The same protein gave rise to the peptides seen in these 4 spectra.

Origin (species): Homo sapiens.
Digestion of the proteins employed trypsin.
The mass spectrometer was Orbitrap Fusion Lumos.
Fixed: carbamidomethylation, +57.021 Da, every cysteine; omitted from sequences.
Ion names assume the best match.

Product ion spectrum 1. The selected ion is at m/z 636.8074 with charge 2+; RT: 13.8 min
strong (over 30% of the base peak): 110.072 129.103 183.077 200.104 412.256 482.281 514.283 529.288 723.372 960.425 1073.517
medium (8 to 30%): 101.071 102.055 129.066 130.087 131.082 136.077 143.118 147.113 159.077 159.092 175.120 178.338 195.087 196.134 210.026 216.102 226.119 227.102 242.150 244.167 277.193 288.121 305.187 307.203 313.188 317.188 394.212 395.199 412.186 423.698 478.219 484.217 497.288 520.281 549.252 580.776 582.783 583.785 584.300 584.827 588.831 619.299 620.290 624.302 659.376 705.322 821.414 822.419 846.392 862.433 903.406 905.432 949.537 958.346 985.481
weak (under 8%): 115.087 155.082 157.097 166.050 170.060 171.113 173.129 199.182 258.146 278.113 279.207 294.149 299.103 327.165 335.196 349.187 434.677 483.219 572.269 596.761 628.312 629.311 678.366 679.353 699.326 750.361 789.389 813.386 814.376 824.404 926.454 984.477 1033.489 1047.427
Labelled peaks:
  478.219 y_4
  549.252 y_5
  620.290 y_6
  846.392 y_8
  423.698 y_8++
  903.406 y_9
  960.425 y_10
  1073.517 y_11
  200.104 b_2
  313.188 b_3
  183.077 b_2-NH3
  101.071 Q immonium
  102.055 E immonium
Plausible peptides:
1. AQLGGPEAAKSDE - 99%

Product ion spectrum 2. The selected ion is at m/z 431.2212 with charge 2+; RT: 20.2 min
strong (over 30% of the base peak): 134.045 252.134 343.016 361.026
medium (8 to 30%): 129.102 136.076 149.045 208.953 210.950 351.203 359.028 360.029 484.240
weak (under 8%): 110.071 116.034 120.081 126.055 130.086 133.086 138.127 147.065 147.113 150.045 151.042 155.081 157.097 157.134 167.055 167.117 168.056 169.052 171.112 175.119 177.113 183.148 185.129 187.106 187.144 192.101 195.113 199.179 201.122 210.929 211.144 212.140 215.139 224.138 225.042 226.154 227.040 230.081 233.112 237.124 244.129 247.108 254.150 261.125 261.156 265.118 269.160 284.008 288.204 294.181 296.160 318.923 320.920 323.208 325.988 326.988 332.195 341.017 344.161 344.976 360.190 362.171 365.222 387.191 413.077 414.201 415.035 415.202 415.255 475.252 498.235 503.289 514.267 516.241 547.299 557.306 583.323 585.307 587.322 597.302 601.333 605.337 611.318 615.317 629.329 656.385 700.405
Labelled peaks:
  134.045 y_1
  233.112 y_2
  387.191 y_4
  484.240 y_5
  265.118 b_2
  475.252 b_4
  629.329 b_6
  116.034 y_1-H2O
  247.108 b_2-H2O
  360.190 b_3-H2O
  611.318 b_6-H2O
  237.124 a_2
  601.333 a_6
  136.076 Y immonium
Plausible peptides:
1. YTLPPGVD - 95%

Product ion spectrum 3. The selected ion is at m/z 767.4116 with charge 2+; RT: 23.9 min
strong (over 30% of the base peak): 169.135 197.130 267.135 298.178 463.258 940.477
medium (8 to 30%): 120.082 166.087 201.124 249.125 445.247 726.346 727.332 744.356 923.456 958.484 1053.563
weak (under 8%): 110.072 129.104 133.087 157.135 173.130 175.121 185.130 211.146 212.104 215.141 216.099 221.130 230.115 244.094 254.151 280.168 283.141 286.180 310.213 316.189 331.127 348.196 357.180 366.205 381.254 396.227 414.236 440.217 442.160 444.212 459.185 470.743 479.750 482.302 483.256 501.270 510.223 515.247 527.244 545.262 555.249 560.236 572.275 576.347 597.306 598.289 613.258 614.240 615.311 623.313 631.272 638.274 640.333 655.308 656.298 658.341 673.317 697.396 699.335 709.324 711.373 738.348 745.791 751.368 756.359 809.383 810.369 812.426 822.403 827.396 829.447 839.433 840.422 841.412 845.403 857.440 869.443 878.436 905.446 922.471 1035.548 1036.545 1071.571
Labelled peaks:
  166.087 y_1
  267.135 y_2
  366.205 y_3
  463.258 y_4
  576.347 y_5
  185.130 b_2
  286.180 b_3
  414.236 b_4
  501.270 b_5
  615.311 b_6
  744.356 b_7
  857.440 b_8
  958.484 b_9
  1071.571 b_10
  249.125 y_2-H2O
  348.196 y_3-H2O
  445.247 y_4-H2O
  396.227 b_4-H2O
  483.256 b_5-H2O
  597.306 b_6-H2O
  598.289 b_6-NH3
  726.346 b_7-H2O
  727.332 b_7-NH3
  839.433 b_8-H2O
  840.422 b_8-NH3
  940.477 b_9-H2O
  1053.563 b_10-H2O
  157.135 a_2
  829.447 a_8
  169.135 int PV-CO
  173.130 int VT-CO
  197.130 int PV
  201.124 int VT
  211.146 int IP
  212.104 int TQ-H2O
  215.141 int IT
  216.099 int QS
  230.115 int TQ
  244.094 int NE
  280.168 int PVT-H2O
  298.178 int PVT
  310.213 int IPV
  331.127 int SNE
  357.180 int NEI
  444.212 int SNEI
  459.185 int QSNE
  120.082 F immonium
Plausible peptides:
1. LATQSNEITIPVTF - 99%

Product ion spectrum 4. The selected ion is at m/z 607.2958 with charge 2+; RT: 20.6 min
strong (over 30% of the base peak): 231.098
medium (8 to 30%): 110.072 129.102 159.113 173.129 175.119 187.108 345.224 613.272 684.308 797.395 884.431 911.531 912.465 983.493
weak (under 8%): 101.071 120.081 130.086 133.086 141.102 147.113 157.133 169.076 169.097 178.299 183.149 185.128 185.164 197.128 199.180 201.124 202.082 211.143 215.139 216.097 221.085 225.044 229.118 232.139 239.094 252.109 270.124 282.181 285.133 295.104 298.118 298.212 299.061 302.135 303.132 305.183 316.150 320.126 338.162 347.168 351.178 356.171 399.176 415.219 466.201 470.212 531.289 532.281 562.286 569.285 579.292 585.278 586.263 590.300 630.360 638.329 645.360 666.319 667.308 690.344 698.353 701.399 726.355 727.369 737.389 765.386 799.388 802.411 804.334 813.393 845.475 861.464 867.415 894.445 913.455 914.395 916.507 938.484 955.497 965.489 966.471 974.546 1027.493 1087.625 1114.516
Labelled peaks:
  231.098 y_2
  302.135 y_3
  586.263 y_5
  914.395 y_8
  1027.493 y_9
  1114.516 y_10
  187.108 b_2
  415.219 b_4
  765.386 b_7
  912.465 b_8
  983.493 b_9
  169.097 b_2-H2O
  282.181 b_3-H2O
  894.445 b_8-H2O
  965.489 b_9-H2O
  966.471 b_9-NH3
  159.113 a_2
  737.389 a_7
  955.497 a_9
  316.150 int SLD
  351.178 int VNH
  356.171 int HFA
  399.176 int NHF
  466.201 int DVNH
  470.212 int NHFA
  110.072 H immonium
  120.081 F immonium
Plausible peptides:
1. VSLDVNHFAPD - 99%

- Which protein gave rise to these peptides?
  Heat shock protein beta-1 (HSPB1, P04792).

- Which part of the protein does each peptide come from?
  VSLDVNHFAPD (97-107), YTLPPGVD (142-149), LATQSNEITIPVTF (172-185), AQLGGPEAAKSDE (189-201).

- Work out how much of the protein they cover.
  46 of 205 residues (22%).